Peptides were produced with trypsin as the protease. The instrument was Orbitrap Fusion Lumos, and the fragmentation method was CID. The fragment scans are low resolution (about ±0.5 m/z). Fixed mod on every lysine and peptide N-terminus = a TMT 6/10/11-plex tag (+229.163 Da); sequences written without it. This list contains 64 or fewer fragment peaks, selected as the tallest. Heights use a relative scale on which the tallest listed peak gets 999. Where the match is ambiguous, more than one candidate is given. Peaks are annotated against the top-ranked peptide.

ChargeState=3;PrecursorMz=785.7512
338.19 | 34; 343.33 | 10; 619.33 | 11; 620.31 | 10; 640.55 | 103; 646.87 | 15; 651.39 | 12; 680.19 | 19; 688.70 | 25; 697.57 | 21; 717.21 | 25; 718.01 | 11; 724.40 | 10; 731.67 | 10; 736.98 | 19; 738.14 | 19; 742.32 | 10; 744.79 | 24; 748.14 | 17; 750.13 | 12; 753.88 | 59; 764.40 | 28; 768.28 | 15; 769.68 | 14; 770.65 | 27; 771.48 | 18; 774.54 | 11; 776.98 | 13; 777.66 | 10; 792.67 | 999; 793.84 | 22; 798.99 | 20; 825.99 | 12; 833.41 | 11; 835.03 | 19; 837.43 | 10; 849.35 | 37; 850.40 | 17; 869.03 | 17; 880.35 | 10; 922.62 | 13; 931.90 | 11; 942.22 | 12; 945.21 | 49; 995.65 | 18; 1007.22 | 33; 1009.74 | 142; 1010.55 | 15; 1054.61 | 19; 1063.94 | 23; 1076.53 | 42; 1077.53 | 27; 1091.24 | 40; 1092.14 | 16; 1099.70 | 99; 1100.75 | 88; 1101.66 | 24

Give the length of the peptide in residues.
It contains 14 residues.

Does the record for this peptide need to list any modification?
Modifications to report: none.

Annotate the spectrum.
338.19 y2 +YR
640.55 y7(2+)
1007.22 y13(2+)
1076.53 b7
798.99 b9(2+) +KY
945.21 b11(2+) +YE
1009.74 b12(2+) +E
1091.24 b13(2+) +Y
1077.53 b7+i

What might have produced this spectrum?
IFETLQDKYYEEYR
Certainty: 99%

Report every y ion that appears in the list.
y2, y7 and y13.

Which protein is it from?
Tuftelin-interacting protein 11 (TFIP11, Q9UBB9), residues 403 to 416.

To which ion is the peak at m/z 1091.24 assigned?
The ion b13(2+) gives the peak at m/z 1091.24; it corresponds to the first 13 residues (IFETLQDKYYEEY), charge 2+.